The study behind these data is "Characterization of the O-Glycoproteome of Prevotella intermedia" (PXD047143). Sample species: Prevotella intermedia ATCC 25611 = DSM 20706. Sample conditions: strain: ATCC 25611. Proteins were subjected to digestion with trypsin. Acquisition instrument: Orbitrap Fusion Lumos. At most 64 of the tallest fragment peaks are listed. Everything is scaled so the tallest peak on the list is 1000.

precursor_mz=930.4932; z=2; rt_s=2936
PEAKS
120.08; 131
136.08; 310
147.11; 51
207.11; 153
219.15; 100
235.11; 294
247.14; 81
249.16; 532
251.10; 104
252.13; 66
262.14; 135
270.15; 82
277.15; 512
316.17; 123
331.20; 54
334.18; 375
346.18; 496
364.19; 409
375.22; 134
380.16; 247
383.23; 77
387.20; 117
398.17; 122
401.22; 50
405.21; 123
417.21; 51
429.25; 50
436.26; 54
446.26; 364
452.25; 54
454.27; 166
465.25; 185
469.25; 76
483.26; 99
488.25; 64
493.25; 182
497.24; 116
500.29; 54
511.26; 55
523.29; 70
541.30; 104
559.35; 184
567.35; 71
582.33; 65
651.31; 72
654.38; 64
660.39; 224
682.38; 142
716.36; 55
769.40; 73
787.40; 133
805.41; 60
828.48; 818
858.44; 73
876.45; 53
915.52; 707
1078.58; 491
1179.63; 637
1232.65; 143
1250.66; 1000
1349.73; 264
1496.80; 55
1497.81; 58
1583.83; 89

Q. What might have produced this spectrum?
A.
1. LYSFVATYSPATLALDK - 99%

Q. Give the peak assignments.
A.
y1: 147.11
y2: 262.14
y3: 375.22
y4: 446.26
y5: 559.35
y6: 660.39
y8: 828.48
y9: 915.52
y10: 1078.58
y11: 1179.63
y12: 1250.66
y13: 1349.73
y14: 1496.80
y15: 1583.83
b2: 277.15
b3: 364.19
b4: 511.26
y12-H2O: 1232.65
b3-H2O: 346.18
b4-H2O: 493.25
a2: 249.16
a4: 483.26
internal SF-CO: 207.11
internal FV-CO: 219.15
internal SF: 235.11
internal FV: 247.14
internal YS: 251.10
internal PAT-H2O: 252.13
internal PAT: 270.15
internal SFV-H2O: 316.17
internal SFV: 334.18
internal YSF-H2O: 380.16
internal PATL: 383.23
internal YSF: 398.17
internal SFVA: 405.21
internal PATLA: 454.27
internal YSFV: 497.24
internal PATLAL: 567.35
imm. F: 120.08
imm. Y: 136.08
y14 isotope: 1497.81

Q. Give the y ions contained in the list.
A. y1, y2, y3, y4, y5, y6, y8, y9, y10, y11, y12, y13, y14 and y15.